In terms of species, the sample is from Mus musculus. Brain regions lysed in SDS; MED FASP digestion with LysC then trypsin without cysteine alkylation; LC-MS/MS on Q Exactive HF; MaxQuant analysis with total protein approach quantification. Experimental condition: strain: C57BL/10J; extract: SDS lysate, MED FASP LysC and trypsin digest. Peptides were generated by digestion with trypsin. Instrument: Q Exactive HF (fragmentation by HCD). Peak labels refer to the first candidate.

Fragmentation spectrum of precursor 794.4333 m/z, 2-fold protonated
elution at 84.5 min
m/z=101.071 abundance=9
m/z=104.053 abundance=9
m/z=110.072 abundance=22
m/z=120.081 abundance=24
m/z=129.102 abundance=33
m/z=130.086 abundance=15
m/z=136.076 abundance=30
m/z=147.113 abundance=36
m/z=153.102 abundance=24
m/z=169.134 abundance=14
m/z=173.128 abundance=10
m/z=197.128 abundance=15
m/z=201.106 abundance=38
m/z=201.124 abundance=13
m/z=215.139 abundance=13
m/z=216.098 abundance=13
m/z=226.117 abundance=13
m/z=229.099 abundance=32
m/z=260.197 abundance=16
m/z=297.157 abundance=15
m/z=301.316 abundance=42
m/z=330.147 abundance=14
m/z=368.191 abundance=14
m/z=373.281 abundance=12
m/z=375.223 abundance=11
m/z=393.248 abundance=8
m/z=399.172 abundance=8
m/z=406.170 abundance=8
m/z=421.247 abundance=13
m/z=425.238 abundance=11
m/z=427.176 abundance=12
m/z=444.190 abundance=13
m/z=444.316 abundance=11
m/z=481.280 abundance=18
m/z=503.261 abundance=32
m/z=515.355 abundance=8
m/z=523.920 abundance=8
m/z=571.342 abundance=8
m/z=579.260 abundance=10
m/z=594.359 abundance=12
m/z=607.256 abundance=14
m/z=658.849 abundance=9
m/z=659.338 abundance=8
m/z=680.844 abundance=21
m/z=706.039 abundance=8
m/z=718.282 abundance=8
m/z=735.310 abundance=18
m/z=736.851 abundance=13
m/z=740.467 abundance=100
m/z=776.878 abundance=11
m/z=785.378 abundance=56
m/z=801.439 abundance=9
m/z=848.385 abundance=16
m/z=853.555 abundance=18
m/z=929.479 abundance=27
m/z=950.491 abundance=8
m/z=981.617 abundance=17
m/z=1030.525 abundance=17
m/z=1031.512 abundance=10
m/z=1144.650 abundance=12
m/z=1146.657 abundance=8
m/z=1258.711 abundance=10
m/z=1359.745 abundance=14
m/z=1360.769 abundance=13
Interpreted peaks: 740.467 y7 | 201.106 a2 | 147.113 y1 | 129.102 y1-H2O | 229.099 b2 | 136.076 Imm-Y | 481.280 int. PQAAL | 735.310 b6 | 853.555 y8 | 981.617 y9 | 848.385 b7 | 260.197 y2 | 297.157 int. PQA | 130.086 y1-NH3 | 368.191 int. PQAA | 1359.745 y12 | 330.147 b3 | 607.256 b5 | 444.190 b4 | 226.117 int. PQ | 216.098 int. TN | 594.359 int. PQAALL | 373.281 y3 | 444.316 y4 | 579.260 a5 | 1258.711 y11 | 101.071 Imm-Q | 104.053 Imm-M | 515.355 y5 | 718.282 b6-NH3 | 406.170 int. NYQ
Candidate: PMTNYQIPQAALLK, 99%
PTMs: none; Chemical formula: C72H118N18O20S; Monoisotopic mass: 1586.8490 Da; Error: +1.9 ppm; Cleavages seen: 11 of 13; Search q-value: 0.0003; Protein: Vacuolar protein sorting-associated protein 52 homolog (Vps52, Q8C754); Residues: 252-265; Residues whose order the peaks leave open: P1-M2, P8-Q9